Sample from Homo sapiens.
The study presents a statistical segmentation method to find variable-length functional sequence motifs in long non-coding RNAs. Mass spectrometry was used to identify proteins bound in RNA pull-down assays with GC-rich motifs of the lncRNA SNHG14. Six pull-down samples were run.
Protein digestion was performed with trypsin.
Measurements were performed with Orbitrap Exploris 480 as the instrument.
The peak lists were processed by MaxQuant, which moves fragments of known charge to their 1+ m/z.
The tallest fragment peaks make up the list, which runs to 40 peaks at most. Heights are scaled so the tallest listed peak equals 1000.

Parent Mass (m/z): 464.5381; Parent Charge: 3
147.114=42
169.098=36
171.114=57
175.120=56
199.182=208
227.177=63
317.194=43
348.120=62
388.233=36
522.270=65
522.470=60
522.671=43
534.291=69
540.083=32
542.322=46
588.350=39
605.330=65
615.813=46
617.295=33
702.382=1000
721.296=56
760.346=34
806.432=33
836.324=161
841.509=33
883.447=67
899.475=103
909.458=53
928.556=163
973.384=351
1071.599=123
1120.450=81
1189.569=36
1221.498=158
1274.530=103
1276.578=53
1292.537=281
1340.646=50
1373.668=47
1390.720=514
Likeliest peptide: VATFHDC(cam)EDAAR [99%]
Modifications: carbamidomethylation on C7; Theoretical neutral mass: 1390.5936 Da; Mass error: -0.8 ppm; Share of listed intensity explained: 29%; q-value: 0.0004; Taxon: Homo sapiens; Observed mass: 1390.592 Da; Order taken from the database: C7-D9
Ions assigned: b2 171.114; y1 175.120; y3 317.194; y6 721.296; y7 836.324; y8 973.384; y9 1120.450; y10 1221.498; y11-H2O 1274.530; y11 1292.537